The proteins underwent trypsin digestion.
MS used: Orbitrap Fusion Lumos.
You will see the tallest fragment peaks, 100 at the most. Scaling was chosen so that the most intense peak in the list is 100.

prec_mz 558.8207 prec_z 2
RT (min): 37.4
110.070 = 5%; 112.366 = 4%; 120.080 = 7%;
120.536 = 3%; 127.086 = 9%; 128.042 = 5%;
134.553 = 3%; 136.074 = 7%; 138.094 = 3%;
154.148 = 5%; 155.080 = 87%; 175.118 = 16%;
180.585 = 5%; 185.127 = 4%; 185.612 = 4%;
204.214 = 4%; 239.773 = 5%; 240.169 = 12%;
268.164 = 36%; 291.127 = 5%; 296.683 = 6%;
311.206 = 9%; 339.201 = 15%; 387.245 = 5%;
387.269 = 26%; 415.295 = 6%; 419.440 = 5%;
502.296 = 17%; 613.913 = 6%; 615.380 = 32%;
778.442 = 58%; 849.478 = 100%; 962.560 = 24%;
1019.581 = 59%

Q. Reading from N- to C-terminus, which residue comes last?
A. Arginine (R)

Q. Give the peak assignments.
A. {"a2": 127.086, "Imm-Y": 136.074, "b2": 155.080, "y1": 175.118, "int IA": 185.127, "a3": 240.169, "b3": 268.164, "a4": 311.206, "b4": 339.201, "y3": 387.269, "y4": 502.296, "y5": 615.380, "y6": 778.442, "y7": 849.478, "y8": 962.560, "y9": 1019.581}

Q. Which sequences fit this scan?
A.
1) PGIAYLDIVR | confident

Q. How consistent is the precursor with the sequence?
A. The theoretical m/z is 558.8242, which gives an error of -6.3 ppm.

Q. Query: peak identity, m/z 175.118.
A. mz=175.118; ion=y1; description=the last residue (R), charge 1+

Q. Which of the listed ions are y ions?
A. y1, y3, y4, y5, y6, y7, y8 and y9.